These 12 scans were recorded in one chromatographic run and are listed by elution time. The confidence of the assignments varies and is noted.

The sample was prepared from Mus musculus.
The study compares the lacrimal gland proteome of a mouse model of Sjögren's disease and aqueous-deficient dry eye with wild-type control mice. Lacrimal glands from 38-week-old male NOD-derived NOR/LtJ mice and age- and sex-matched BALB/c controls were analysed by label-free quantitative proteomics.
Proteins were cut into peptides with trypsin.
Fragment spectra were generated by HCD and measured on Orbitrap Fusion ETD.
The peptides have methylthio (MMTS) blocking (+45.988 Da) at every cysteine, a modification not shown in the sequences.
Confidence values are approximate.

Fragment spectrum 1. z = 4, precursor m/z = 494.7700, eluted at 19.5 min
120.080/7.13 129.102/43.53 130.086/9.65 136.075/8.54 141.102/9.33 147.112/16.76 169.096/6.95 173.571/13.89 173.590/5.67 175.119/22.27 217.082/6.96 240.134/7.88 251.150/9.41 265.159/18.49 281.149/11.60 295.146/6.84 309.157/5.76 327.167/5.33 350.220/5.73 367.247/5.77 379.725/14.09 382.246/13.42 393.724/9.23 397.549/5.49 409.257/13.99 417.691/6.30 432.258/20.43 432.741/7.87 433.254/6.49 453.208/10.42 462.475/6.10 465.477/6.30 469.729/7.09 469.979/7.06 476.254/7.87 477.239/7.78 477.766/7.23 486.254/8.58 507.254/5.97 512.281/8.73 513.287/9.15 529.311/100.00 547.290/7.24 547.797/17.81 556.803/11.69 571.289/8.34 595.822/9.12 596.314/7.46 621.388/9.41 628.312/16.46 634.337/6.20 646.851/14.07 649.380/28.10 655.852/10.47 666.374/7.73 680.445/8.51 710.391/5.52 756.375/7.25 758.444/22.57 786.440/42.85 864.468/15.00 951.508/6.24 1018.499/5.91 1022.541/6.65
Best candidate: PIRPGQHPAASPTHPGTVR
Confidence in the match: 0.99
Competing matches: n/a
Precursor error: +0.4 ppm; Source protein: Kinesin-1 heavy chain (Kif5b, Q61768); Measured neutral mass: 1975.051 Da
Peak identities: y1 (175.119), y4 (432.258), y5 (529.311), y5^2+ (265.159), y6 (666.374), y8 (864.468), y8^2+ (432.741), y9 (951.508), y9^2+ (476.254), y10 (1022.541), y11^2+ (547.290), y12^2+ (595.822), y12^3+ (397.549), b3 (367.247), b6 (649.380), b7 (786.440), b7^2+ (393.724), b9^2+ (477.766), b10^2+ (513.287), b11^2+ (556.803), b13^2+ (655.852), y5-17 (512.281), b3-17 (350.220), b11-18^2+ (547.797), b12-18^2+ (596.314), b13-18^2+ (646.851), a6 (621.388), a7 (758.444), int PA-28 (141.102), int PA (169.096), int PAA (240.134), int PAAS (327.167)

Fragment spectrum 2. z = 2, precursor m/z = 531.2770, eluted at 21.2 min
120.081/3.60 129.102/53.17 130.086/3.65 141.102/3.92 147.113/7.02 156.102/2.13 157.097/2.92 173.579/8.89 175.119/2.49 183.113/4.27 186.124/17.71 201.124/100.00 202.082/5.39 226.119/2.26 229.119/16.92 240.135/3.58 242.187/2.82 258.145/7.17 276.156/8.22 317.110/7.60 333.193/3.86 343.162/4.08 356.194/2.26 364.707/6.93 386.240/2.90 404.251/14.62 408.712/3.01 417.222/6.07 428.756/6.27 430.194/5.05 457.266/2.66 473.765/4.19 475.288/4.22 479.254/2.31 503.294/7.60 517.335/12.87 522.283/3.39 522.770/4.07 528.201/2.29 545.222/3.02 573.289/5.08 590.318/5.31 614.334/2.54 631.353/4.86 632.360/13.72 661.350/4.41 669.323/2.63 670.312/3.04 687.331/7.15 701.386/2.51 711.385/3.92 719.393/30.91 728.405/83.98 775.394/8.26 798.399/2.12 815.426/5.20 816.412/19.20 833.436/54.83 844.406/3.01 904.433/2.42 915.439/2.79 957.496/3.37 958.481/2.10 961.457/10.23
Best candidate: DLNSDIKEK
Confidence in the match: 0.99
Competing matches: n/a
Precursor error: -0.6 ppm; Measured neutral mass: 1060.539 Da; Cleavage: one end was not made by the enzyme
Peak identities: y1 (147.113), y2 (276.156), y3 (404.251), y4 (517.335), y5 (632.360), y6 (719.393), y7 (833.436), y7^2+ (417.222), y8^2+ (473.765), b2 (229.119), b3 (343.162), b4 (430.194), b5 (545.222), b8 (915.439), y1-18 (129.102), y1-17 (130.086), y2-18 (258.145), y3-18 (386.240), y6-18 (701.386), y7-18 (815.426), y7-17 (816.412), y7-17^2+ (408.712), a2 (201.124), int NS (202.082), int IK (242.187), int NSD (317.110)

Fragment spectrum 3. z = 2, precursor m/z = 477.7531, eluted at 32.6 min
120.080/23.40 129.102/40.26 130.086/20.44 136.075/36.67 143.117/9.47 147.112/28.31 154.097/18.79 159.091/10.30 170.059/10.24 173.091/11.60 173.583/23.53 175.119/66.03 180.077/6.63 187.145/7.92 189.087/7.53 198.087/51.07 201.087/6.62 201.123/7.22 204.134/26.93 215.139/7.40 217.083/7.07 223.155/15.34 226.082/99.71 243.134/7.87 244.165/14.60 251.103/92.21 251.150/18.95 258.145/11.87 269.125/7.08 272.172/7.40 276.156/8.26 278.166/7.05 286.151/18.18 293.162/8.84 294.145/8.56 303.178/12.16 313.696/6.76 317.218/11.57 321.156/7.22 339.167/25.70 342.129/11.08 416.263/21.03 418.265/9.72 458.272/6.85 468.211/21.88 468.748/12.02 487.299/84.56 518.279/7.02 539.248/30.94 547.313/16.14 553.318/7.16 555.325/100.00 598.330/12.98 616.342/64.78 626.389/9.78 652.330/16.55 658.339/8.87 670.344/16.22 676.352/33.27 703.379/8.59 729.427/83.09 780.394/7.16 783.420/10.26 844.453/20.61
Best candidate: QD[Dehydrated]LEALQR
Confidence in the match: 0.65
Competing matches: n/a
Measured neutral mass: 953.492 Da
Peak identities: y1 (175.119), y2 (303.178), y3 (416.263), y4 (487.299), y5 (616.342), y6 (729.427), b2 (226.082), b3 (339.167), b4 (468.211), b5 (539.248), b6 (652.330), b7 (780.394), y2-17 (286.151), y5-18 (598.330), b3-18 (321.156), a2 (198.087), prec-18^2+ (468.748), int EA-28 (173.091), int EA (201.087), int LE-28 (215.139), int LE (243.134)

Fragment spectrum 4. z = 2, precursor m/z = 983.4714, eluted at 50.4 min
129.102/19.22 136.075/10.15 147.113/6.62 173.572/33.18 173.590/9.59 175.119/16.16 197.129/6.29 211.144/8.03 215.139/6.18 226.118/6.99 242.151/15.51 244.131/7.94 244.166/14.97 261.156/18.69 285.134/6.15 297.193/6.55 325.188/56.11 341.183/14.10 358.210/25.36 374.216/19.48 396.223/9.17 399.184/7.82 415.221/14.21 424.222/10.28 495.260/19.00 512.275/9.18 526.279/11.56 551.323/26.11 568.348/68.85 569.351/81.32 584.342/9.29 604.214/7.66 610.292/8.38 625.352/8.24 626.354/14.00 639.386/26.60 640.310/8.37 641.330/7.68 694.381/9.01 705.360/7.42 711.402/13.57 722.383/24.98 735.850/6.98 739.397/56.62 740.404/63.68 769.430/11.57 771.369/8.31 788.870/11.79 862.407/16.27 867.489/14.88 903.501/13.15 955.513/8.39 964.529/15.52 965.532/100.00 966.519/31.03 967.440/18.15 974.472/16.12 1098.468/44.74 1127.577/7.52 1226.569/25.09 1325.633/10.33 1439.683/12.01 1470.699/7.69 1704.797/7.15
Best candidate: LQFHNVKPECLDAYNK with an M+1 precursor
Confidence in the match: 0.99
Competing matches: n/a
Source protein: Protein NipSnap homolog 2 (Nipsnap2, O55126); Measured neutral mass: 1964.928 Da (M+1 peak)
Peak identities: y1 (147.113), y2 (261.156), y3 (424.222), y4 (495.260), y5 (610.292), y9 (1098.468), y10 (1226.569), y11 (1325.633), y12 (1439.683), y13^2+ (788.870), y14^2+ (862.407), b2 (242.151), b4 (526.279), b6 (739.397), b7 (867.489), b8 (964.529), b12 (1470.699), b12^2+ (735.850), b13^2+ (771.369), b14 (1704.797), y1-18 (129.102), y2-17 (244.131), y6-18 (705.360), a6 (711.402), prec-17^2+ (974.472), int PECLD (604.214), imm(Y) (136.075), b6 isotope (740.404), b8 isotope (965.532)

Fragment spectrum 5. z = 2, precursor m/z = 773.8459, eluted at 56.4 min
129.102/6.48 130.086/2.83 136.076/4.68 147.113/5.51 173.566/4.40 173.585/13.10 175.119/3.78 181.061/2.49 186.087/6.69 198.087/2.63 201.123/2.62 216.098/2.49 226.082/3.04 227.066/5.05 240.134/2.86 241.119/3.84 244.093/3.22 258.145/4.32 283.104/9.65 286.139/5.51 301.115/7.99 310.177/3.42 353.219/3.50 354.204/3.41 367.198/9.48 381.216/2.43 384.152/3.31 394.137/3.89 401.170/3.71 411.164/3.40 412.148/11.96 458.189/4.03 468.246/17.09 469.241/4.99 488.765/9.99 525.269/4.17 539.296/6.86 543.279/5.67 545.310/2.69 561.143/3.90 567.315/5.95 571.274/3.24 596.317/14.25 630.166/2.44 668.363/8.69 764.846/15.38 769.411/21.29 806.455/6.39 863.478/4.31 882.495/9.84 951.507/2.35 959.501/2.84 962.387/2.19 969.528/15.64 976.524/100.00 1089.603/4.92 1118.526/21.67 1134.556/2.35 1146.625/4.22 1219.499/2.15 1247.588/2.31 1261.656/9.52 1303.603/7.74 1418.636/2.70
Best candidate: QN[Deamidated]GQCSLTTVTGYK
Confidence in the match: 0.98
Competing matches: n/a
Precursor error: -2.0 ppm; Measured neutral mass: 1545.677 Da
Peak identities: y1 (147.113), y2 (310.177), y3 (367.198), y4 (468.246), y5 (567.315), y6 (668.363), y7 (769.411), y8 (882.495), y9 (969.528), y10 (1118.526), y12 (1303.603), y13 (1418.636), b2 (244.093), b3 (301.115), y1-18 (129.102), y1-17 (130.086), b2-18 (226.082), b2-17 (227.066), b3-18 (283.104), b4-18 (411.164), b4-17 (412.148), b5-17 (561.143), a2 (216.098), prec-18^2+ (764.846), int GQ (186.087), int SL (201.123), int VTG-18 (240.134), int VTG (258.145), imm(Y) (136.076)

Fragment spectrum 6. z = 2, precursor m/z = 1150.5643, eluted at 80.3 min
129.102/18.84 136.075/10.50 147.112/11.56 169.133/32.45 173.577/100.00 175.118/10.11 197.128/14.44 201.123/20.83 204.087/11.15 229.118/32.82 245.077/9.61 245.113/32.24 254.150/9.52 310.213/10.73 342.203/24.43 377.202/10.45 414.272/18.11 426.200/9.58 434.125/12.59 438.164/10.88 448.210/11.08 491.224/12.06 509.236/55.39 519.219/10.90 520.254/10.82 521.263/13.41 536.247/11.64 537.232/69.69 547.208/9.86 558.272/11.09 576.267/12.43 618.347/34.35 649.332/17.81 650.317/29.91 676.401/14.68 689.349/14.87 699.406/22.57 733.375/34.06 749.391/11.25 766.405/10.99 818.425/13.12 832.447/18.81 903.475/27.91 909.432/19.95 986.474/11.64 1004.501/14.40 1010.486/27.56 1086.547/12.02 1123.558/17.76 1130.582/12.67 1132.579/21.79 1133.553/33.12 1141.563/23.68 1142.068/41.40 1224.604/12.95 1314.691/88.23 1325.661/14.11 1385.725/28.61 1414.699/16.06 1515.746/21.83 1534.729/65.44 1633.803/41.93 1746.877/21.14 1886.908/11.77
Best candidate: QGN[Deamidated]GPVLVCAPSNIAVDQLTEK
Confidence in the match: 0.99
Competing matches: n/a
Precursor error: -2.1 ppm; Source protein: Regulator of nonsense transcripts 1 (Upf1, Q9EPU0); Measured neutral mass: 2299.114 Da
Peak identities: y1 (147.112), y3 (377.202), y5 (618.347), y6 (733.375), y7 (832.447), y8 (903.475), y12 (1314.691), y13 (1385.725), y14 (1534.729), y15 (1633.803), y16 (1746.877), y21^2+ (1086.547), b8 (766.405), y1-18 (129.102), b5-17 (438.164), b6-18 (536.247), b6-17 (537.232), b7-18 (649.332), b7-17 (650.317), b8-17 (749.391), prec-18^2+ (1141.563), prec-17^2+ (1142.068), int PV-28 (169.133), int PV (197.128), int GPV (254.150), int PVL (310.213)

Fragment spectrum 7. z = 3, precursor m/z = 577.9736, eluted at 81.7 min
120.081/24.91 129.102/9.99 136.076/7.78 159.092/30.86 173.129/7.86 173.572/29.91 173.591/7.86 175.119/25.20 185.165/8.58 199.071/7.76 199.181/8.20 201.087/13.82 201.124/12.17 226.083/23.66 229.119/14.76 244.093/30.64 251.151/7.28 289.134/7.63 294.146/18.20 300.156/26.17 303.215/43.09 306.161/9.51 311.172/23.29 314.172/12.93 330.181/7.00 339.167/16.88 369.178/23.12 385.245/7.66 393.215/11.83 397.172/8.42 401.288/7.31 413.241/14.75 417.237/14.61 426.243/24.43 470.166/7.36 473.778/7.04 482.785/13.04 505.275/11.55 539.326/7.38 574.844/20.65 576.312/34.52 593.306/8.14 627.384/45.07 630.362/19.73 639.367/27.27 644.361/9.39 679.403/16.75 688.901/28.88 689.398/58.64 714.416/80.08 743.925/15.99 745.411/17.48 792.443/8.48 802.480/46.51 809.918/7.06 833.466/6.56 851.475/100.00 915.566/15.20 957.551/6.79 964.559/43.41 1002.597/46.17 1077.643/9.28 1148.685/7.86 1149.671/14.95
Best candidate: IN[Ammonia-loss]GEWFSILLASDKR
Confidence in the match: 0.70
Competing matches: n/a
Measured neutral mass: 1730.899 Da
Peak identities: y1 (175.119), y2 (303.215), y4 (505.275), y5 (576.312), y6 (689.398), y7 (802.480), y8 (915.566), y9 (1002.597), y10 (1149.671), y14^2+ (809.918), b4 (397.172), a4 (369.178), int LLAS (385.245), int N[Ammonia-loss]GEW (470.166), imm(F) (120.081), imm(W) (159.092)

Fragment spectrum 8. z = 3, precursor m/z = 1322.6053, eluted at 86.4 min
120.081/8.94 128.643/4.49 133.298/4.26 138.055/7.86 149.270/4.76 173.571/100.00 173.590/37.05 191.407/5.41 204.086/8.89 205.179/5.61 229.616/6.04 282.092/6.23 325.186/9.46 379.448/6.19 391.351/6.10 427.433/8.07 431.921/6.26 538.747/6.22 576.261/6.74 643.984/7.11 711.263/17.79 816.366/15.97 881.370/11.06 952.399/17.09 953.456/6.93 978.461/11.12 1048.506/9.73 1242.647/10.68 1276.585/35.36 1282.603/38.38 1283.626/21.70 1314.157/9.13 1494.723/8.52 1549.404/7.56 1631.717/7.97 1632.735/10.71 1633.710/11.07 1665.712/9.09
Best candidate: GLVPLHWADDDGNPTEQYPLNPNGSPGGIAGICSQDGR with an M+2 precursor
Confidence in the match: 0.60
Competing matches: n/a
Measured neutral mass: 3964.794 Da (M+2 peak)
Peak identities: y6 (711.263), y8 (881.370), y9 (952.399), y17 (1631.717), y17^2+ (816.366), y20^2+ (978.461), b12 (1276.585), y32-17^2+ (1665.712), int PLN (325.186)

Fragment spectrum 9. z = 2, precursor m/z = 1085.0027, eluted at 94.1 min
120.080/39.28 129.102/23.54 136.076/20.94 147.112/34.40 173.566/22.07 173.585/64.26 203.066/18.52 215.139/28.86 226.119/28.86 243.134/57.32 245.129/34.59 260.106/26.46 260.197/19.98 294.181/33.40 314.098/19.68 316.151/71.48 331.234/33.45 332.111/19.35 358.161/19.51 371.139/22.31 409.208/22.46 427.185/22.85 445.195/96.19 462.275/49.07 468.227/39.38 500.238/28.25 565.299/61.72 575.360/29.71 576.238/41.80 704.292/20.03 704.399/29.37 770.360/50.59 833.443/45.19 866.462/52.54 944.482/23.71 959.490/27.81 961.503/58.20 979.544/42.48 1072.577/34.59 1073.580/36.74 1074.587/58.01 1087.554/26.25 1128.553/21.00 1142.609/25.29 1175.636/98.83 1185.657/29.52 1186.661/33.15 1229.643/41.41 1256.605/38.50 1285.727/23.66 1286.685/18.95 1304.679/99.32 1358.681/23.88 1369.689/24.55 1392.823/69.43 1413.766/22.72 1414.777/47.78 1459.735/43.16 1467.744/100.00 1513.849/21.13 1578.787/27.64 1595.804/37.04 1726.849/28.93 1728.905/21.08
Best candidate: unknown
Measured neutral mass: 2167.991 Da

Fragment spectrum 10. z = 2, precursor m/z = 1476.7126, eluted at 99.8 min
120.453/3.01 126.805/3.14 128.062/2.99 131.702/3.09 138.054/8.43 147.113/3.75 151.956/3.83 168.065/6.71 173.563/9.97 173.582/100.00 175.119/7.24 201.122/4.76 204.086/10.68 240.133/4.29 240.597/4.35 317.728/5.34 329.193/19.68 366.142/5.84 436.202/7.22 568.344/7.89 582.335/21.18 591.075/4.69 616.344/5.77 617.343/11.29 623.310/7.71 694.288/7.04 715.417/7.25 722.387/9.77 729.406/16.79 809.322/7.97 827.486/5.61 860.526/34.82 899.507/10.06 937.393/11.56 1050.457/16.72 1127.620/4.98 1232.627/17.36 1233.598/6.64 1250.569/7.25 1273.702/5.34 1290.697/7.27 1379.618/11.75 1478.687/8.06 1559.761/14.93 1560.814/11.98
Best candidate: AEEMGNPDASYNLGVLYLDGIFPGVPGR with an M+1 precursor
Confidence in the match: 0.85
Competing matches: n/a
Source protein: Protein sel-1 homolog 3 (Sel1l3, Q80TS8); Measured neutral mass: 2951.411 Da (M+1 peak)
Peak identities: y1 (175.119), y3 (329.193), y6 (582.335), y7 (729.406), y9 (899.507), y11 (1127.620), y12 (1290.697)

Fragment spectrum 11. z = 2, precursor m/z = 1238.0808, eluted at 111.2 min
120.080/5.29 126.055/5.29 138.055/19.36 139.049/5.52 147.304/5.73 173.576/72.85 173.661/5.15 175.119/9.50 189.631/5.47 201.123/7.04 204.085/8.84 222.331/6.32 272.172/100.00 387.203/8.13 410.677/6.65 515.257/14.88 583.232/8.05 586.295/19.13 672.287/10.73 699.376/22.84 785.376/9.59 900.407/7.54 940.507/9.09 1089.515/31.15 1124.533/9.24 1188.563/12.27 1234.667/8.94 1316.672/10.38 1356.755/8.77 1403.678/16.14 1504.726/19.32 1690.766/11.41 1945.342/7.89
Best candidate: DLEN[Deamidated]QALDATSQVCQILAQDPR
Confidence in the match: 0.65
Competing matches: DLENQ[Deamidated]ALDATSQVCQILAQDPR (prob. 0.25)
Same sequence; the site is what is uncertain.
Measured neutral mass: 2474.147 Da
Peak identities for the leading candidate: y1 (175.119), y2 (272.172), y3 (387.203), y4 (515.257), y5 (586.295), y6 (699.376), y8 (940.507), y9 (1089.515), y10 (1188.563), y12 (1403.678), y13 (1504.726), y15 (1690.766), b6 (672.287), b7 (785.376), b8 (900.407), b5-18 (583.232), a2 (201.123)

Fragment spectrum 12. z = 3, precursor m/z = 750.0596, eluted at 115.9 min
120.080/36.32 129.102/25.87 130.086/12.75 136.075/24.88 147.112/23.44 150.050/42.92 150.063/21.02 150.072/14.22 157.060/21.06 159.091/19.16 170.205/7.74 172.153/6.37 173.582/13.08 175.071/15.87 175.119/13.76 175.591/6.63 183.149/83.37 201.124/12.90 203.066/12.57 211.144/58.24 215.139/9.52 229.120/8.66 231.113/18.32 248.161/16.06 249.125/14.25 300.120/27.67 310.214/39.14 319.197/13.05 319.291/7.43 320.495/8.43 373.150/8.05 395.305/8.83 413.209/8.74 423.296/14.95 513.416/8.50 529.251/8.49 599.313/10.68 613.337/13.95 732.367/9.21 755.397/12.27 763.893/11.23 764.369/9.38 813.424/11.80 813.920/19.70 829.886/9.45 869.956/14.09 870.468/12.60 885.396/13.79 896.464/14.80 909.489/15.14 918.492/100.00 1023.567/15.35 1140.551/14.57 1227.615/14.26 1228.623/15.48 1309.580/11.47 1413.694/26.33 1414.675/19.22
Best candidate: SDPIPLVIWSEIEDTIVATK with a sodium ion in place of a proton (+21.982 Da); the site is not settled
Confidence in the match: 0.90
Competing matches: n/a
Source protein: Uncharacterized protein (A0ABJ3HPG1); Measured neutral mass: 2247.157 Da
Peak identities: y1 (147.112), y2 (248.161), y3 (319.197), y11 (1227.615), y12 (1413.694), y13^2+ (763.893), y14^2+ (813.424), y15^2+ (869.956), y16^2+ (918.492), y18^2+ (1023.567), b2 (203.066), b3 (300.120), b4 (413.209), y1-18 (129.102), y1-17 (130.086), y4-17^2+ (201.124), y16-18^2+ (909.489), a2 (175.071), int PLV (310.214), int IPLV (423.296), imm(W) (159.091), y14^2+ isotope (813.920), y11 isotope (1228.623)